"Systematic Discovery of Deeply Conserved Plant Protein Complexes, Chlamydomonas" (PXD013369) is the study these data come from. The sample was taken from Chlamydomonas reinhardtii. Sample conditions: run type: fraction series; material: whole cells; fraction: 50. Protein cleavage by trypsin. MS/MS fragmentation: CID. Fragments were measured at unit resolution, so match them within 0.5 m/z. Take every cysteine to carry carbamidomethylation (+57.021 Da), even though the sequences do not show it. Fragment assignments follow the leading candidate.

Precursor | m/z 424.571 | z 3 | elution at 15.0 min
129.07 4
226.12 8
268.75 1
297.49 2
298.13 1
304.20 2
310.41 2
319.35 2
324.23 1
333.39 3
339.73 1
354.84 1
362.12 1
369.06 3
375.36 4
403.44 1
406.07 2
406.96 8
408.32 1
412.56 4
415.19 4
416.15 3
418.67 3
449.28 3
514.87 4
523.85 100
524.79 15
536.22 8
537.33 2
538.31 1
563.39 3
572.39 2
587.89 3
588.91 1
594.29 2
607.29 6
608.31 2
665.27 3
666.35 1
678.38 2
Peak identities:
m/z 523.85: y11^2
m/z 226.12: b2
m/z 536.22: y5
m/z 607.29: y6
m/z 375.36: y8^2
m/z 129.07: y1-18
m/z 449.28: y4
m/z 665.27: b7
m/z 563.39: b12^2
m/z 333.39: b7^2
m/z 587.89: y12^2
m/z 304.20: y6^2
m/z 594.29: b6
m/z 608.31: y6 13C
m/z 537.33: y5 13C
m/z 678.38: y7
m/z 666.35: b7 13C
Peptide: PKPAEAAASSSKK (99%)
Modified residues: none | Chemical formula: C54H94N16O19 | Theoretical neutral mass: 1270.6881 Da | Intensity explained: 71% | Taxon: Chlamydomonas reinhardtii